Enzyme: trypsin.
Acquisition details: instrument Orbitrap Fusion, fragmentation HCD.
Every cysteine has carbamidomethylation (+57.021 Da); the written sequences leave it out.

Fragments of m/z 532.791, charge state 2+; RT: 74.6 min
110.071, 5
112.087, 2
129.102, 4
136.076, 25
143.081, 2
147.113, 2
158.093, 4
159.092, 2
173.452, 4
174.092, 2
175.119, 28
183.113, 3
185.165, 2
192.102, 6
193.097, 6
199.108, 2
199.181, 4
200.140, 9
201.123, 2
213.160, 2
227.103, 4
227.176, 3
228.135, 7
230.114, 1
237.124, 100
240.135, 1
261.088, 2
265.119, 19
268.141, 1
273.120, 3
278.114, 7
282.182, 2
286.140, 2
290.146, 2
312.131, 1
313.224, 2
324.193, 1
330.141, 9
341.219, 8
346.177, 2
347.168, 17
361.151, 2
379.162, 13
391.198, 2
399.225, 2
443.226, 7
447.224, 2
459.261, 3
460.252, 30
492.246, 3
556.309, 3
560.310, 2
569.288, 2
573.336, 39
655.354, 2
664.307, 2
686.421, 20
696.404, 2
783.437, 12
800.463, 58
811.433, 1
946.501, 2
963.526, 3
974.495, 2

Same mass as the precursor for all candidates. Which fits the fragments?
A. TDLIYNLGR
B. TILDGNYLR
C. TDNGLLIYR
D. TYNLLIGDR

D

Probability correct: 99%
Fragment annotation: {"immonium R-NH3": 112.087, "immonium Y": 136.076, "y1-NH3": 158.093, "y1": 175.119, "int LL-CO": 199.181, "int NL-CO": 200.140, "int LL": 227.176, "int NL": 228.135, "a2": 237.124, "b2": 265.119, "y2-NH3": 273.120, "int YN": 278.114, "int IGD": 286.140, "y2": 290.146, "y3-NH3": 330.141, "int NLL": 341.219, "y3": 347.168, "b3-H2O": 361.151, "b3": 379.162, "int YNL": 391.198, "int LIGD": 399.225, "y4-NH3": 443.226, "y4": 460.252, "b4": 492.246, "y5-NH3": 556.309, "y5": 573.336, "y6": 686.421, "y7-NH3": 783.437, "y7": 800.463, "y8-NH3": 946.501, "y8": 963.526}